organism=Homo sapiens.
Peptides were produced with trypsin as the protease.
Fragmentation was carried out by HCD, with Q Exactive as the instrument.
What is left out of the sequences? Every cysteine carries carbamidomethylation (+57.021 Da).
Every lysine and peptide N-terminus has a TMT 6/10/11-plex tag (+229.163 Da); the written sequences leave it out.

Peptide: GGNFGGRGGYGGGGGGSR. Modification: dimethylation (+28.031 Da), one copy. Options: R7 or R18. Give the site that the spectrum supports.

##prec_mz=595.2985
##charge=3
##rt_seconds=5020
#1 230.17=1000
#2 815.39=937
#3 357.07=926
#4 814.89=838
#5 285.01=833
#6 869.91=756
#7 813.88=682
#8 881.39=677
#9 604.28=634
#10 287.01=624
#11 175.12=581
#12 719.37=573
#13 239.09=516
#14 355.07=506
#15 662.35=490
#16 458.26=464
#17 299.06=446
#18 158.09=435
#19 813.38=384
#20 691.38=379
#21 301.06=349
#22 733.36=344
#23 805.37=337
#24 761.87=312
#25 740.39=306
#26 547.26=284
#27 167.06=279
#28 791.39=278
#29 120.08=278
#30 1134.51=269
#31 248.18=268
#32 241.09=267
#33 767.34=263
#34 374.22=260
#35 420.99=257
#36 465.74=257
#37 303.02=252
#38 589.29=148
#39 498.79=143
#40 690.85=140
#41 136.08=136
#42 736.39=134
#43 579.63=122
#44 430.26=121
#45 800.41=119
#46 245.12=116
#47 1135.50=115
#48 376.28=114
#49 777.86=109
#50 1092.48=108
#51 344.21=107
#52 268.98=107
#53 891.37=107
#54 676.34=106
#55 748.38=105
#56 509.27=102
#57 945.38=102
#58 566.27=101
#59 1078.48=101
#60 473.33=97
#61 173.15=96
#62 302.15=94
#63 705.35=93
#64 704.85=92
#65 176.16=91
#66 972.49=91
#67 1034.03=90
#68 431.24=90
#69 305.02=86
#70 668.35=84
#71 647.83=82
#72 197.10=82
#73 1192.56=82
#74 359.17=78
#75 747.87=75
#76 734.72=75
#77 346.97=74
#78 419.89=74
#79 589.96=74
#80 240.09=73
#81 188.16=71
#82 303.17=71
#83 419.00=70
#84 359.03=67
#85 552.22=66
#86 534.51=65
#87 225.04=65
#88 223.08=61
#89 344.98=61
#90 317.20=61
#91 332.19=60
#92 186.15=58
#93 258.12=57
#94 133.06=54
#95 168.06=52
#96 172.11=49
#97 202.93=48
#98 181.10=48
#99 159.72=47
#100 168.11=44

The site that agrees with y1 at 175.12, y8 at 604.28 and y11 at 881.39 is R7 and not R18. Site: R7. Peptide: GGNFGGR(+28.03)GGYGGGGGGSR.

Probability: 90%
Ions assigned: 230.17 (whole tag) | 881.39 (y11) | 604.28 (y8) | 175.12 (y1) | 719.37 (b6) | 662.35 (b5) | 458.26 (b3) | 158.09 (y1-NH3) | 733.36 (b15++) | 761.87 (b16++) | 547.26 (y7) | 120.08 (Imm-F) | 767.34 (y9) | 589.29 (precursor-H2O+++) | 136.08 (Imm-Y) | 430.26 (a3) | 245.12 (y2-NH3) | 344.21 (b2) | 676.34 (b13++) | 509.27 (b9++) | 302.15 (y3-NH3) | 705.35 (b14++ isotope) | 704.85 (b14++) | 647.83 (b12++) | 359.17 (y4-NH3)